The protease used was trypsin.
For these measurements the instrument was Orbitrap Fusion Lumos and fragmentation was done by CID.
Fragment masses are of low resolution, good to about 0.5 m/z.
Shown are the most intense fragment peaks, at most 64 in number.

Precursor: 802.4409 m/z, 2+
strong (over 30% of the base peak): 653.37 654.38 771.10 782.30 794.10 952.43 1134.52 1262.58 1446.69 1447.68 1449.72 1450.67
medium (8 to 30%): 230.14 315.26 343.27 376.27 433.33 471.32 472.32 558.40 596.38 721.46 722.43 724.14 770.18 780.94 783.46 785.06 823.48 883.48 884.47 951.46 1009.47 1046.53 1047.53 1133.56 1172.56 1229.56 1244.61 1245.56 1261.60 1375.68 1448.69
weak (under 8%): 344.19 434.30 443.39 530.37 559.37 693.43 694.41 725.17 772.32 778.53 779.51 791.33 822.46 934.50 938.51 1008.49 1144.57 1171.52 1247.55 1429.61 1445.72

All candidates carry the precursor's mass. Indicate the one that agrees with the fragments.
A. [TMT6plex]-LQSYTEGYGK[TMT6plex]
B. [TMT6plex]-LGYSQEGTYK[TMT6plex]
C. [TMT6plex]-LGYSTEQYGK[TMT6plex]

Candidate A, [TMT6plex]-LQSYTEGYGK[TMT6plex]. The matched b and y ions number 17 for A, 4 for B and 8 for C.

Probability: 99%
Annotated peaks: 315.26 a1, 343.27 b1, 376.27 y1, 433.33 y2, 434.30 y2 isotope, 443.39 a2, 471.32 b2, 472.32 b2 isotope, 530.37 a3, 558.40 b3, 559.37 b3 isotope, 596.38 y3, 653.37 y4, 693.43 a4, 721.46 b4, 782.30 y5, 783.46 y5 isotope, 822.46 b5, 883.48 y6, 934.50 b6-NH3, 951.46 b6, 1008.49 b7, 1046.53 y7, 1133.56 y8, 1171.52 b8, 1244.61 y9-NH3, 1261.60 y9